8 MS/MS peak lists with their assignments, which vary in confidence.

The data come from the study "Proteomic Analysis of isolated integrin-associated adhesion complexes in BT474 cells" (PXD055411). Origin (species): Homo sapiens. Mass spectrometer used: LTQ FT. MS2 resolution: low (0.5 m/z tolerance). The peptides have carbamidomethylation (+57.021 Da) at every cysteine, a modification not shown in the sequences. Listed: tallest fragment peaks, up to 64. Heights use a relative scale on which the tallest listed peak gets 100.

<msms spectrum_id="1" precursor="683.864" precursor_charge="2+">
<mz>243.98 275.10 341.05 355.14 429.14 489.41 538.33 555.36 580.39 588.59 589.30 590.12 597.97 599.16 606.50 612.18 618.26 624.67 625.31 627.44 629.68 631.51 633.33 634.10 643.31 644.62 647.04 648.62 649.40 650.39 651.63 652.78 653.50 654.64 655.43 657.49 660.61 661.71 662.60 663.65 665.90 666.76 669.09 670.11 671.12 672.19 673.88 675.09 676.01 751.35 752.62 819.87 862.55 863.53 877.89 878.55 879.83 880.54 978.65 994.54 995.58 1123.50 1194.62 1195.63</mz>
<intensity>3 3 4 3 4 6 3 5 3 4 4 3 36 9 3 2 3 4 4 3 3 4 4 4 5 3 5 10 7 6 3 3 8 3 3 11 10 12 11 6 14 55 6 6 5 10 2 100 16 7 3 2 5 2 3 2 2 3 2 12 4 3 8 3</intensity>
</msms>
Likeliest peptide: TAAENEFVTLK[+15.9949]K [99%]
Backbone bonds with an ion: 5 of 11
Interpreted peaks: 751.35 -> y6, 880.54 -> y7, 994.54 -> y8, 1123.50 -> y9, 1194.62 -> y10, 597.97 -> y10 2+, 243.98 -> b3, 355.14 -> b4-H2O, 675.09 -> p-H2O 2+, 995.58 -> y8 isotope, 1195.63 -> y10 isotope

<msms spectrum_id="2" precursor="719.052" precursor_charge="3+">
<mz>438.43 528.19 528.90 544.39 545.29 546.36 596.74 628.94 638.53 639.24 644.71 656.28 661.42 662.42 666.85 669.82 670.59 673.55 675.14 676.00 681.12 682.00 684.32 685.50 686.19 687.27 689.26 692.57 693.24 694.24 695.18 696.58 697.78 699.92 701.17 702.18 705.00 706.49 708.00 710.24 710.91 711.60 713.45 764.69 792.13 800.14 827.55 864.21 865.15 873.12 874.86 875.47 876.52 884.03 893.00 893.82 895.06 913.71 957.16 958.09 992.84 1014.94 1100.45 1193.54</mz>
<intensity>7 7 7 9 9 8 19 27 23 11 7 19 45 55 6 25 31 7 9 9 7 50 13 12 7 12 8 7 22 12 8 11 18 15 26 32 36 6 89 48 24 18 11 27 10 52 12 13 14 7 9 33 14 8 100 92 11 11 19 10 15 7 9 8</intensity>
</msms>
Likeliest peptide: unidentified

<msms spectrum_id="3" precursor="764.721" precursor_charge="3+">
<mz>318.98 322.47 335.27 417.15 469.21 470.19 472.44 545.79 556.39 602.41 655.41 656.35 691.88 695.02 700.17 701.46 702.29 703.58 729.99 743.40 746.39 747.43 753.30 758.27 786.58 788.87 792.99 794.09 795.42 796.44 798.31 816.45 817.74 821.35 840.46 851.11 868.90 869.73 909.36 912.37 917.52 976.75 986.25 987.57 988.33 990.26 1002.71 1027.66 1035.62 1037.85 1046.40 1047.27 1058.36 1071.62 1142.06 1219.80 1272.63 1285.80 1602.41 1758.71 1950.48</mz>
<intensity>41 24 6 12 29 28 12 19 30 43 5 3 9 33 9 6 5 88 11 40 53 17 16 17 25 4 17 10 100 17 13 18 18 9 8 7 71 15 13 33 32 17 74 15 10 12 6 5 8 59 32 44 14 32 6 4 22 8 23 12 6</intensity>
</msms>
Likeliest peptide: no confident match

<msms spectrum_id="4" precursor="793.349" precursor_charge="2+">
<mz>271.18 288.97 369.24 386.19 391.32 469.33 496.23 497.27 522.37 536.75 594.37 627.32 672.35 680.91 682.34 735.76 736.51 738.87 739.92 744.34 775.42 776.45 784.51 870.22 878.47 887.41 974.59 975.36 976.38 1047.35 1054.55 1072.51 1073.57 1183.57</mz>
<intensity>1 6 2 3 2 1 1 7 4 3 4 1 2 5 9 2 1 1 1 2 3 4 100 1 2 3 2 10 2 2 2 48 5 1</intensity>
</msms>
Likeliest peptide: QPCQPPPVCPT[+79.9663]PK [99%]
Backbone bonds with an ion: 5 of 12
Interpreted peaks: 522.37 -> y4, 682.34 -> y5, 975.36 -> y8, 1072.51 -> y9, 536.75 -> y9 2+, 386.19 -> b3, 974.59 -> y9-H3PO4, 1054.55 -> y9-H2O, 369.24 -> b3-NH3, 496.23 -> b4-H2O, 497.27 -> b4-NH3, 594.37 -> b5-NH3, 887.41 -> b8-NH3, 1047.35 -> b9-NH3, 784.51 -> p-H2O 2+, 976.38 -> y8 isotope, 1073.57 -> y9 isotope

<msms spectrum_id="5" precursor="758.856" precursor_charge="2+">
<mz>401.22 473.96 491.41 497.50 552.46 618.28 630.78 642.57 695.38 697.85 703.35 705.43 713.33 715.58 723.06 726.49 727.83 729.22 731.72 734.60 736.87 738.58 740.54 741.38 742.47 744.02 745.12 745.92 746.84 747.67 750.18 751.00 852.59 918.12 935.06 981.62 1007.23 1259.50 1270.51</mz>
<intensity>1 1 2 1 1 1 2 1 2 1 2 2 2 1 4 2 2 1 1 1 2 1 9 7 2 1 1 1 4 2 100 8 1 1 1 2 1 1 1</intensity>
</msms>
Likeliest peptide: unassigned

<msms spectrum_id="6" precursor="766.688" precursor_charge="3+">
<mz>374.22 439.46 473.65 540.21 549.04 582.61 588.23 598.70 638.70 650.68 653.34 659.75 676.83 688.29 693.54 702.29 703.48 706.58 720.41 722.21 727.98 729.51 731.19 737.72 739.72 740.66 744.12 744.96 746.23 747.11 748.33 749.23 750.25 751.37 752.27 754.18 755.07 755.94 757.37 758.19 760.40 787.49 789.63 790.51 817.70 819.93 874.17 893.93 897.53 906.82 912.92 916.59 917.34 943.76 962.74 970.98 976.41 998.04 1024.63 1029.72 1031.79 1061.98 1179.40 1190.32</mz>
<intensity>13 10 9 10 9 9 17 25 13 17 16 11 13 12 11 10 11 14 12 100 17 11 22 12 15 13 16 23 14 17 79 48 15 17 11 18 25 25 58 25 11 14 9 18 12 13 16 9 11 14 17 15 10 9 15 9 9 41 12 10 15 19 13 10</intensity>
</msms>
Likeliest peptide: no peptide assigned

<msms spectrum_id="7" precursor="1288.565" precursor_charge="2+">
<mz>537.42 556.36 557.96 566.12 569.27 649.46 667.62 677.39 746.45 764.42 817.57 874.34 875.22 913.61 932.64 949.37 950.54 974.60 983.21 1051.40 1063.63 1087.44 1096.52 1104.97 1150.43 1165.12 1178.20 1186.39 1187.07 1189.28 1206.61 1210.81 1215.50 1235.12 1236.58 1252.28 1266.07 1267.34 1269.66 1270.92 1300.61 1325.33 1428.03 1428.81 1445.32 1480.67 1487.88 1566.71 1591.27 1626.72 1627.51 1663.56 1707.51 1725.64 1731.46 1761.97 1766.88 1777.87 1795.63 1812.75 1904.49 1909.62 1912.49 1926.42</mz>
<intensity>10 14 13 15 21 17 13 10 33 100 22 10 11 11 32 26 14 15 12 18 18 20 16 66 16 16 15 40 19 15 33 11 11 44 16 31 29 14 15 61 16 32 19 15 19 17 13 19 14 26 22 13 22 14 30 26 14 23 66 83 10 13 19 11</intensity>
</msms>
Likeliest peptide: no peptide assigned

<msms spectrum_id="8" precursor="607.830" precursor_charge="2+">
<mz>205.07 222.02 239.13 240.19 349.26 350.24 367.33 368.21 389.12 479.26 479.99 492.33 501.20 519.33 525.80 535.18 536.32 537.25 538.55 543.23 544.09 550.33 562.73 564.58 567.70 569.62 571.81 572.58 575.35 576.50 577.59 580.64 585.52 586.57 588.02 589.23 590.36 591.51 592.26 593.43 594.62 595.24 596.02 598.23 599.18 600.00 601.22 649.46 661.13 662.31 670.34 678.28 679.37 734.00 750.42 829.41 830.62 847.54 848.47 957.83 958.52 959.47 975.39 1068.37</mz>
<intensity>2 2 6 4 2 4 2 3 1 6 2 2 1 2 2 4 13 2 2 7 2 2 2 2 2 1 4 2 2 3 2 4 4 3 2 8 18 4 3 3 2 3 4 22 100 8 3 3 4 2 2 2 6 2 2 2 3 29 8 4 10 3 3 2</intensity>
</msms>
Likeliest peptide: [-17.0265]-QKQPTIFQNK [99%]
Backbone bonds with an ion: 5 of 9; Taxon: Homo sapiens
Interpreted peaks: 536.32 -> y4, 649.46 -> y5, 750.42 -> y6, 847.54 -> y7, 240.19 -> b2, 368.21 -> b3, 679.37 -> b6, 829.41 -> y7-H2O, 958.52 -> y8-NH3, 350.24 -> b3-H2O, 599.18 -> p-H2O 2+, 537.25 -> y4 isotope, 848.47 -> y7 isotope, 959.47 -> y8-NH3 isotope